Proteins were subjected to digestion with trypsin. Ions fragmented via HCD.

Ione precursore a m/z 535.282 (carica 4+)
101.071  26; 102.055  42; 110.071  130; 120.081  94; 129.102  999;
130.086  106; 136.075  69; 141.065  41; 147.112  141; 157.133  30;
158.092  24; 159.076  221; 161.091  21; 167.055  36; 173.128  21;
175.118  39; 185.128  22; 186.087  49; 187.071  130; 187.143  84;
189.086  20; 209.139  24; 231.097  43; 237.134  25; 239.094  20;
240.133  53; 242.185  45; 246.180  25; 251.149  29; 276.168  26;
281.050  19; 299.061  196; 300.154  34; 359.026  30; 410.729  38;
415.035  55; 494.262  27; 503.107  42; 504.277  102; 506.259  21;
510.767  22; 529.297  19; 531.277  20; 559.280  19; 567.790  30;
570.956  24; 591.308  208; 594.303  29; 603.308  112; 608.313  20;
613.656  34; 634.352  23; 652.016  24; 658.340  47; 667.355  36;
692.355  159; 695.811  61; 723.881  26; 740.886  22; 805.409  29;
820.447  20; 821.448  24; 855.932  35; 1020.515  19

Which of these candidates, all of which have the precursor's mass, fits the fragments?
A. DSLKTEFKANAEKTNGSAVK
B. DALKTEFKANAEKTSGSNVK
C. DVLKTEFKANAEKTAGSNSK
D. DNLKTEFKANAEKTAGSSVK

Option B.

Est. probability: 99%
Annotation: 147.112 y(1), 246.180 y(2), 504.277 y(5), 591.308 y(6), 692.355 y(7), 820.447 y(8), 410.729 y(8)^2, 510.767 y(10)^2, 567.790 y(11)^2, 603.308 y(12)^2, 667.355 y(13)^2, 740.886 y(14)^2, 494.262 y(14)^3, 855.932 y(16)^2, 570.956 y(16)^3, 613.656 y(17)^3, 187.071 b(2), 300.154 b(3), 529.297 b(5), 658.340 b(6), 805.409 b(7), 723.881 b(13)^2, 129.102 y(1)-H2O, 130.086 y(1)-NH3, 559.280 y(11)-NH3^2, 594.303 y(12)-H2O^2, 159.076 a(2), 157.133 int(AL-CO), 158.092 int(AN-CO), 161.091 int(TS-CO), 185.128 int(AL), 186.087 int(AN), 189.086 int(TS), 231.097 int(TE), 242.185 int(LK), 276.168 int(FK), 506.259 int(KTEF), 102.055 imm E, 120.081 imm F